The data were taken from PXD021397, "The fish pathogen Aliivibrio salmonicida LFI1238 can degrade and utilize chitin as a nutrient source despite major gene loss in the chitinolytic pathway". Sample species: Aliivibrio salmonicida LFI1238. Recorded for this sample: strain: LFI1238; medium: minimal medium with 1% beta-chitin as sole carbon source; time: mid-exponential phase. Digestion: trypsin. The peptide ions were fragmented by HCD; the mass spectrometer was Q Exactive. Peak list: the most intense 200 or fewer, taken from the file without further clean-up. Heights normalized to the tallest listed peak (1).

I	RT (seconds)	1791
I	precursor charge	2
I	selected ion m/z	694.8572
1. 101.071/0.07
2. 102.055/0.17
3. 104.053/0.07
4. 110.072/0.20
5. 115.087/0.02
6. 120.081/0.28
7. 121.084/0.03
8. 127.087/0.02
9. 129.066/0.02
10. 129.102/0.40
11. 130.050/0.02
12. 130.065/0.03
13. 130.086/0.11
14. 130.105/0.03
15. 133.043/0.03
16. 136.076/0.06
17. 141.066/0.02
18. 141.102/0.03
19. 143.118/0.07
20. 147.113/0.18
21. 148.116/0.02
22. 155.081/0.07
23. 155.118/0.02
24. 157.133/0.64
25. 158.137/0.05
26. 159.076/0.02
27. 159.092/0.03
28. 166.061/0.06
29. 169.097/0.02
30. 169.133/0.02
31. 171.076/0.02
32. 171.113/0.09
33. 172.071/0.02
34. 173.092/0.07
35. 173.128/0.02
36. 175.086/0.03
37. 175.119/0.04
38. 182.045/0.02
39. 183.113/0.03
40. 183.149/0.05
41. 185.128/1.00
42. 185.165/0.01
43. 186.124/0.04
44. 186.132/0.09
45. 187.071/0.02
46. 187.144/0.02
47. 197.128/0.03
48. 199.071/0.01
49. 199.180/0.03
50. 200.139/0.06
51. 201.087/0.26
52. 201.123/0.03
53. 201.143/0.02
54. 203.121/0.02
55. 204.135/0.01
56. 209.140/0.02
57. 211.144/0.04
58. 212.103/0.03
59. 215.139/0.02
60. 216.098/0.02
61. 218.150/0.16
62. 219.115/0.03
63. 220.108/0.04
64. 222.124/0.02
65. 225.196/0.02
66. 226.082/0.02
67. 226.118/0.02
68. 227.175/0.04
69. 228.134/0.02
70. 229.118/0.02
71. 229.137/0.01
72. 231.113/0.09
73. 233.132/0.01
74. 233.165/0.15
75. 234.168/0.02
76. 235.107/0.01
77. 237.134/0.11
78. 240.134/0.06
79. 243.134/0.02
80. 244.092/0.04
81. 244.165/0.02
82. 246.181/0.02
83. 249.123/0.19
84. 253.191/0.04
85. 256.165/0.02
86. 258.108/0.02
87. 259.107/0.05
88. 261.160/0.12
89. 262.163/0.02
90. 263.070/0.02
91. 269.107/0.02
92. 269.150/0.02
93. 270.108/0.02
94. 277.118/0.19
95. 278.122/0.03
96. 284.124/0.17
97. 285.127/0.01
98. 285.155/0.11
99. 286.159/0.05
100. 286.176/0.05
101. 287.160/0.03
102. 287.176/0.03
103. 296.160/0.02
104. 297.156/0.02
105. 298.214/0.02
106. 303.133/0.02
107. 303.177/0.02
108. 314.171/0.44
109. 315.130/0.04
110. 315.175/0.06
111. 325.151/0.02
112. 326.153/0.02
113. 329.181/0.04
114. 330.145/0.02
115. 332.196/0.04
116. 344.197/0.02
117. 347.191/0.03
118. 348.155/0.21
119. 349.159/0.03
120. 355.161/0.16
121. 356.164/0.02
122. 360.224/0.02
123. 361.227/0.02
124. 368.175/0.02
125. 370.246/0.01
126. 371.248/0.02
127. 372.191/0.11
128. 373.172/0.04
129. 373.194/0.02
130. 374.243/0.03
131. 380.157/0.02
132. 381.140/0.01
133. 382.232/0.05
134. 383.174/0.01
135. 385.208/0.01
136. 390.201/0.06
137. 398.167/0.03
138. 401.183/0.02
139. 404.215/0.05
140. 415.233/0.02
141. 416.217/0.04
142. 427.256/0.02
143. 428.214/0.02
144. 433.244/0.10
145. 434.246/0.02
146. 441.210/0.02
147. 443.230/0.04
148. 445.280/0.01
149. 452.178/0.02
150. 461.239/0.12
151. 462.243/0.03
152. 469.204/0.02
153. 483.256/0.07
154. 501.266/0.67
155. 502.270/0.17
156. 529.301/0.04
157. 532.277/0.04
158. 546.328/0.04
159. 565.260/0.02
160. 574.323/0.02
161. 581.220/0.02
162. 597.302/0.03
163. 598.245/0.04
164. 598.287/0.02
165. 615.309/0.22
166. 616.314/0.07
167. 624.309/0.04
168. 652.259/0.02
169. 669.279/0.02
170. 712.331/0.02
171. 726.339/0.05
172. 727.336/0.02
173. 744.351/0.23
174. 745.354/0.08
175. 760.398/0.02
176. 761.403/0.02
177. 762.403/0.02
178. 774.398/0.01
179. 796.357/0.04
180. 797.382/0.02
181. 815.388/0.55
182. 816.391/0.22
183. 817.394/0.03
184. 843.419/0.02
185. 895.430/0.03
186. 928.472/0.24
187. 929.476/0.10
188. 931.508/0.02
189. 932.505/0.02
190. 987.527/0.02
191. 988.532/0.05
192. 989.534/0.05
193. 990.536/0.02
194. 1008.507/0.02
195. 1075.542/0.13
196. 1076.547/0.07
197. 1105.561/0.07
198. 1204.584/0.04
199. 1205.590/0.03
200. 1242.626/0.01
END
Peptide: LAEFLAENPGEAK (99%)
Mods: none
Molecular formula: C62H97N15O21
Precursor error: +1.1 ppm
Bond coverage: 11 of 12
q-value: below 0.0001
Protein: DNA gyrase subunit B (gyrB, B6EP49)
Position in protein: 359-371
Taxon: Aliivibrio salmonicida
Neutral mass: 1387.700 Da
Explained peaks: b2 185.128 | y5 501.266 | a2 157.133 | y8 815.388 | b3 314.171 | y1-H2O 129.102 | imm F 120.081 | internal-AE 201.087 | y9 928.472 | y7 744.351 | y8 iso1 816.391 | y6 615.309 | internal-AEF 348.155 | internal-EF-CO 249.123 | internal-EF 277.118 | y1 147.113 | internal-PGE 284.124 | y5 iso1 502.270 | imm E 102.055 | internal-PGEA 355.161 | y2 218.150 | internal-FL-CO 233.165 | y10 1075.542 | b4 461.239 | internal-FL 261.160 | internal-EFL-H2O 372.191 | y1-NH3 130.086 | y9 iso1 929.476 | a4 433.244 | b2 iso1 186.132 | y7 iso1 745.354 | y6 iso1 616.314 | y5-H2O 483.256 | internal-AE-CO 173.092 | internal-PG 155.081 | y10 iso1 1076.547 | internal-EFL 390.201 | y2-H2O 200.139 | b3 iso1 315.175 | internal-EF-H2O 259.107 | y7-H2O 726.339 | a3 286.176 | y4 404.215 | a2 iso1 158.137 | internal-AEN 315.130 | internal-EN 244.092 | a5 546.328 | b4-H2O 443.230 | y3-H2O 329.181 | y11 1204.584 | internal-FLA 332.196 | b4 iso1 462.243 | y2-NH3 201.123 | imm F iso1 121.084 | y3 347.191 | internal-NP 212.103 | y8 iso2 817.394 | internal-ENPG 398.167 | internal-AEF iso1 349.159 | y6-H2O 597.302 | y11 iso1 1205.590 | internal-EF iso1 278.122 | internal-PG-CO 127.087 | internal-FL iso1 262.163 | internal-GEA 258.108 | internal-GE 187.071 | y6-NH3 598.287 | a4 iso1 434.246 | y2-H2O iso1 201.143 | internal-EFL-H2O iso1 373.194 | internal-GE-CO 159.076 | internal-PGEA iso1 356.164 | y1 iso1 148.116 | internal-AEF-H2O 330.145 | b3-H2O 296.160 | internal-FL-CO iso1 234.168 | b5 574.323 | y8-H2O 797.382 | internal-EN-H2O 226.082 | y7-H2O iso1 727.336 | internal-EN-CO 216.098 | internal-LAEN 428.214 | internal-PGE iso1 285.127 | b7 774.398
Looks chimeric with: VHMSFLQHPLVGDTAYGGR/3 at m/z 695.68, with y1 175.119 | b2 237.134 | b3 368.175 | y6 624.309 | y8 796.357 | b7 843.419 | y9 895.430 | y10 1008.507 | y11 1105.561 | y12 1242.626